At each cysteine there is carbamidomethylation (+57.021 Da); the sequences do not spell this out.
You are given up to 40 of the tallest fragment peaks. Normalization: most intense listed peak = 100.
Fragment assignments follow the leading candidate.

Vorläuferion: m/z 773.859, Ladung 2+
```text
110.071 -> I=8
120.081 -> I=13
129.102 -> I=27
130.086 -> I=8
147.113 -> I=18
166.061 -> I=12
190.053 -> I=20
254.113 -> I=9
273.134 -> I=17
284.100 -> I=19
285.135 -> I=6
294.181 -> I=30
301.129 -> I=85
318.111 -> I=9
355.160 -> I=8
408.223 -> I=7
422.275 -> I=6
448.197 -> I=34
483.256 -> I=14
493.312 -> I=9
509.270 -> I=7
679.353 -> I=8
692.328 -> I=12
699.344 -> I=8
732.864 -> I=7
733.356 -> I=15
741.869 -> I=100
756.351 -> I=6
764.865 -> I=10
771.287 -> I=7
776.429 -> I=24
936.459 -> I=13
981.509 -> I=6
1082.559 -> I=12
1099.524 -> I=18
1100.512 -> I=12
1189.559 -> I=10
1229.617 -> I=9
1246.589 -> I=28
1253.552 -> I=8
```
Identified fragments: y_1+ +K = 147.113 | y_2+ +F = 294.181 | y_3+ +K = 422.275 | y_4+ +A = 493.312 | y_7+ +PGE = 776.429 | y_8+ +C = 936.459 | y_9+ +Y = 1099.524 | y_10+ +F = 1246.589 | y_11++ +H = 692.328 | b_2+ +YH = 301.129 | b_3+ +F = 448.197 | b_5+ +YC = 771.287 | y_1-H2O+ = 129.102 | y_1-NH3+ = 130.086 | a_2+ = 273.134 | HF internal = 285.135 | PGEA internal = 355.160 | PGEAK internal = 483.256 | imm H = 110.071 | imm F = 120.081
Top hit: YHFYCPGEAKFK (prob. 99%)
Mods: only the fixed ones | Cleavages seen: 9 of 11 | Precursor neutral mass: 1545.703 Da

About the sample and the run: Fragmentation: HCD. The sample consists of synthetic peptides.